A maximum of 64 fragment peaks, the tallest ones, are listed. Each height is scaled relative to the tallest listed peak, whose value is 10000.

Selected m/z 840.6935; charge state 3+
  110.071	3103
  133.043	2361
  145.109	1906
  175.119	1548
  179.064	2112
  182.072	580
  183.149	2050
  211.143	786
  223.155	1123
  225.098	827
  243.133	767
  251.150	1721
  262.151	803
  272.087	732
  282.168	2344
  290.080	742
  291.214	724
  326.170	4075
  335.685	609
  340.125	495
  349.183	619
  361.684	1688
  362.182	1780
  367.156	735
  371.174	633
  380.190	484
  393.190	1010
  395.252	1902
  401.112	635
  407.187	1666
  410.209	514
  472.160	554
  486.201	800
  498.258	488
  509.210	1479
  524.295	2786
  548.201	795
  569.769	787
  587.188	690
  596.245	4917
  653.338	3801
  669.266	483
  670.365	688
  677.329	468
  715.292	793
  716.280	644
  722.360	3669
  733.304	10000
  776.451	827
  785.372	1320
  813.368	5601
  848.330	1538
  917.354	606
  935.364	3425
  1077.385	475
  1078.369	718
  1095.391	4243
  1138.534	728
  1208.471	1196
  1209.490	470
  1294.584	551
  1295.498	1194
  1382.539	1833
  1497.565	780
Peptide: (+144.10)-HLEEC(+57.02)PLDSSLC(+57.02)SDHSC(+57.02)SSR (0.99)
PTMs: an iTRAQ 4-plex tag on the N-terminus, carbamidomethylation on C5, carbamidomethylation on C12 and carbamidomethylation on C17; Calculated monoisotopic mass: 2519.0597 Da; Explained intensity: 79%; Bonds covered: 18 of 19; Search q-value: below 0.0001; Protein: Protein MENT (Ment, Q569E4); Organism: Mus musculus
Assignments:
Imm-H	110.071
Imm-C(cam)	133.043
cleaved tag	145.109
y1	175.119
int PL-CO	183.149
int PL	211.143
int HS	225.098
int LE	243.133
y2	262.151
b1	282.168
int EC(+57.02)	290.080
int PLD	326.170
int SDH	340.125
y3	349.183
y6++	367.156
int C(+57.02)PL	371.174
b2	395.252
b5++	407.187
int HSC(+57.02)S	472.160
int C(+57.02)PLD	486.201
y4	509.210
b3	524.295
y9++	548.201
b8++	569.769
y5	596.245
b4	653.338
y6-H2O	715.292
y6-NH3	716.280
y6	733.304
a5	785.372
b5	813.368
y7	848.330
y8-H2O	917.354
y8	935.364
y9-H2O	1077.385
y9-NH3	1078.369
y9	1095.391
b8	1138.534
y10	1208.471
b10-H2O	1294.584
y11	1295.498
y12	1382.539
y13	1497.565

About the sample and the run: Sample species: Mus musculus. Experimental condition: material: sperm; itraq mix: Cmtm4 knockout and wild type. The sample was digested using trypsin. Measured on Q Exactive.